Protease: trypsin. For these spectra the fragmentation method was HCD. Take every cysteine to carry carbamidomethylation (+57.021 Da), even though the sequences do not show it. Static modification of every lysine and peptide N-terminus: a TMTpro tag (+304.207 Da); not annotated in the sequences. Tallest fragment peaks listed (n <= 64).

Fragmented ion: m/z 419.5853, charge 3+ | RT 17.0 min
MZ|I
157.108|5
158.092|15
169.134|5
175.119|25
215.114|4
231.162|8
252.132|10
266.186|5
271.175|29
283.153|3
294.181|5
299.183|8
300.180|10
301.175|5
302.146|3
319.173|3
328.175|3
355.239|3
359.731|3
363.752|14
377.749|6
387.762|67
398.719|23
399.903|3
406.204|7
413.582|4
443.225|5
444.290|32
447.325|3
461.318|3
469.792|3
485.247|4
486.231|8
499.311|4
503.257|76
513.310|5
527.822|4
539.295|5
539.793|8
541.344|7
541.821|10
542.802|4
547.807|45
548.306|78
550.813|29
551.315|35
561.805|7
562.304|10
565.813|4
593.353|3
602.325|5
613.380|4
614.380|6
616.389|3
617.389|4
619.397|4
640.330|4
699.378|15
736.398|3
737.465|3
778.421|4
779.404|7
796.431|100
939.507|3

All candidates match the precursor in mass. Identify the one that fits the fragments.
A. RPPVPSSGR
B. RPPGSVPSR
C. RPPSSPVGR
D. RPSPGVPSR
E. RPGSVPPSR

(A)

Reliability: 99%
Assigned peaks: y1-H2O = 157.108 | y1-NH3 = 158.092 | y1 = 175.119 | y2-NH3 = 215.114 | b1^2 = 231.162 | y5^2 = 252.132 | b2-NH3^2 = 271.175 | internal PPV = 294.181 | y3-NH3 = 302.146 | y3 = 319.173 | b4^2 = 377.749 | y8^2 = 398.719 | y4 = 406.204 | precursor-H2O^3 = 413.582 | b1 = 461.318 | b6^2 = 469.792 | y5-H2O = 485.247 | y5-NH3 = 486.231 | y5 = 503.257 | b7^2 = 513.310 | b2-NH3 = 541.344 | b8^2 = 541.821 | y6 = 602.325 | y7 = 699.378 | b4-NH3 = 737.465 | y8-H2O = 778.421 | y8-NH3 = 779.404 | y8 = 796.431